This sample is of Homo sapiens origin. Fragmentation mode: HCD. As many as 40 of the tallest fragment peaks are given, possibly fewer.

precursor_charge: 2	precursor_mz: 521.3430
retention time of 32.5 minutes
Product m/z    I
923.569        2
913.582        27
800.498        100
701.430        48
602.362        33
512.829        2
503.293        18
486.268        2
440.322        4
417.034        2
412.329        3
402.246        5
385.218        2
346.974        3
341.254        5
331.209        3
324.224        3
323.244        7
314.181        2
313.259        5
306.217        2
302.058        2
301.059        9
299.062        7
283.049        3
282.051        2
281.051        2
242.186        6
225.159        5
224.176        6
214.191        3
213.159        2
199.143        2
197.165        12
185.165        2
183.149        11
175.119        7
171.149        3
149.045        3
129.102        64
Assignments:
175.12  y1
331.21  y3
402.25  y4
503.29  y5
602.36  y6
701.43  y7
800.50  y8
913.58  y9
242.19  b2
341.25  b3
440.32  b4
314.18  y3-NH3
385.22  y4-NH3
486.27  y5-NH3
224.18  b2-H2O
225.16  b2-NH3
323.24  b3-H2O
324.22  b3-NH3
214.19  a2
313.26  a3
412.33  a4
512.83  p-NH3^2
171.15  internal-VV-CO
185.17  internal-IV-CO
199.14  internal-VV
213.16  internal-IV
Top hit: KIVVVTAGVR
Confidence in the match: firm
Formula: C47H88N14O12 | Calculated mass: 1040.6706 Da | Share of listed intensity explained: 71% | Protein's organism: Homo sapiens | Residues whose order the peaks leave open: G8-V9